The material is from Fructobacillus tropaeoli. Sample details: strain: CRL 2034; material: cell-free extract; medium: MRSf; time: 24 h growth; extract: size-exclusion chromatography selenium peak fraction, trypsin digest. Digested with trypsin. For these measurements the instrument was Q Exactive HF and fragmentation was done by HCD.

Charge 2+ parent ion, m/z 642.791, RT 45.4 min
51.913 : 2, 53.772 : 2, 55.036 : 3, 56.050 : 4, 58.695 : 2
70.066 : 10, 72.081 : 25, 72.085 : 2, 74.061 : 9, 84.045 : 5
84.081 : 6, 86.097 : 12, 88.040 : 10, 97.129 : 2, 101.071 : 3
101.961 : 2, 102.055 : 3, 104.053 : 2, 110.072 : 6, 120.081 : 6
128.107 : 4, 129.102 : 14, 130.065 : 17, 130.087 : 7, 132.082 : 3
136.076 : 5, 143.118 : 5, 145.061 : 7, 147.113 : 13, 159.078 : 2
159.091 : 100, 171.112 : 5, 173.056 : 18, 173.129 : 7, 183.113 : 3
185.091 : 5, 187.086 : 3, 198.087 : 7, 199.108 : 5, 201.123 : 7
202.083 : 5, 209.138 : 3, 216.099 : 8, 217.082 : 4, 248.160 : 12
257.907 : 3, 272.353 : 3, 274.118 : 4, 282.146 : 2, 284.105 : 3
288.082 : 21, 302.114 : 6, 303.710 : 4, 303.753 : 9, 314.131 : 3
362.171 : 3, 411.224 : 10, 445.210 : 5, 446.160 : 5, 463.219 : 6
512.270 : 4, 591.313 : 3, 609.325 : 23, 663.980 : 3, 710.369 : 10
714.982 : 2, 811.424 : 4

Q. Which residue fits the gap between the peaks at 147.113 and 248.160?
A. The residue mass of threonine (T) is 101.048, which matches the gap of 101.047.

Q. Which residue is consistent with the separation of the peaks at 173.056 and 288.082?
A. Observed 115.026, residue mass 115.027, matched to aspartate (D).

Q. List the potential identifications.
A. DGDWTTPTYTK
Confidence: 99%

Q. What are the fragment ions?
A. 70.07: immonium P | 74.06: immonium T | 84.08: immonium K-NH3 | 88.04: a1 | 129.10: y1-H2O | 130.09: y1-NH3 | 136.08: immonium Y | 145.06: a2 | 147.11: y1 | 159.09: immonium W | 171.11: TP-CO internal | 173.06: b2 | 199.11: TP internal | 248.16: y2 | 274.12: DW-CO internal | 288.08: b3 | 302.11: DW internal | 362.17: PTY internal | 411.22: y3 | 463.22: TPTY internal | 512.27: y4 | 591.31: y5-H2O | 609.33: y5 | 710.37: y6 | 811.42: y7